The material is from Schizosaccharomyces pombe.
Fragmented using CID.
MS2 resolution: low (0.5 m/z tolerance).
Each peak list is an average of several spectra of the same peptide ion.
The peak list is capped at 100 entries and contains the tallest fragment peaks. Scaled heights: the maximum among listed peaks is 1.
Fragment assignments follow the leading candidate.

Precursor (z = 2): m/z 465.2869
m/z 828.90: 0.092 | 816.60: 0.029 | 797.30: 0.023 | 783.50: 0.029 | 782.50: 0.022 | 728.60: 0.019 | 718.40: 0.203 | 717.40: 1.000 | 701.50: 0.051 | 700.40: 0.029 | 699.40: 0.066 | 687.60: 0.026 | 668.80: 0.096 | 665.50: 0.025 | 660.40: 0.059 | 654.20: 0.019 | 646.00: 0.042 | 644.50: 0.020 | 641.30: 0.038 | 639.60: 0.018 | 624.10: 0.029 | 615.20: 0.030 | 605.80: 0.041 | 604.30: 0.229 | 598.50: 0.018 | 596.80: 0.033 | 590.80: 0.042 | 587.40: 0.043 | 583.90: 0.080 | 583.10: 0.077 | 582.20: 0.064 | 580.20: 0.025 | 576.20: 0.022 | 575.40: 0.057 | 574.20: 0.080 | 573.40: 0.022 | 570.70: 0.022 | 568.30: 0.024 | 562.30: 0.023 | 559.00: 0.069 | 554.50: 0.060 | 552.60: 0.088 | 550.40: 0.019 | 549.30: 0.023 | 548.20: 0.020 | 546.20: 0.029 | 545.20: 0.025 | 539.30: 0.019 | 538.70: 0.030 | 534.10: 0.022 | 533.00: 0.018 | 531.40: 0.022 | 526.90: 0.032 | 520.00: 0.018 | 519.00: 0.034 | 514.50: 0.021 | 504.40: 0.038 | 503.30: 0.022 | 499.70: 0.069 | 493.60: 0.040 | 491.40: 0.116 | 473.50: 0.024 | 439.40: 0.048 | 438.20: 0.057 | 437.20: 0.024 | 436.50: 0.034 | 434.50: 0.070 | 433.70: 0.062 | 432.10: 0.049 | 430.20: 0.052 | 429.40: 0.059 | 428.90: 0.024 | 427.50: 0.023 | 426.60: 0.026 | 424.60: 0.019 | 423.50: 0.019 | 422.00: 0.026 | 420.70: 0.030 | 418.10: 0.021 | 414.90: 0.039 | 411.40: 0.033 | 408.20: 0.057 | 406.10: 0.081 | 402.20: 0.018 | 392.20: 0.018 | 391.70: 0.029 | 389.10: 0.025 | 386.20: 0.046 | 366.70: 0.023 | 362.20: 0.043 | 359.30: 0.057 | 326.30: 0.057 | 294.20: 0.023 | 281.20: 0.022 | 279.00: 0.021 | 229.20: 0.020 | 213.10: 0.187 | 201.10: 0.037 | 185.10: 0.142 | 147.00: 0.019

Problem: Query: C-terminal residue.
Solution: Lysine, symbol K.

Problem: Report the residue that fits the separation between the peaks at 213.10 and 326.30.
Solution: Taking the difference yields 113.20, in agreement with leucine or isoleucine (L/I), residue mass 113.08.

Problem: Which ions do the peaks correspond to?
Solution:
  185.10 a2
  213.10 b2
  326.30 b3
  362.20 y3
  491.40 y4
  568.30 b5
  604.30 y5
  699.40 y6-H2O
  717.40 y6
  718.40 y6 isotope
  783.50 b7

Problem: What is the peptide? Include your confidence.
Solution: LVLLESQK
P(correct): 99%

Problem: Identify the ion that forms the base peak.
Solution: It is y6 at m/z 717.40: the last 6 residues (LLESQK), charge 1+.

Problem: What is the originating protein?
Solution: Putative leucine--tRNA ligase, mitochondrial (SPAC4G8.09, Q09828), residues 293 to 300.

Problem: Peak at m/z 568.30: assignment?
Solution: m/z 568.30 is due to b5, that is, the first 5 residues (LVLLE), charge 1+.

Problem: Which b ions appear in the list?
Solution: b2, b3, b5 and b7.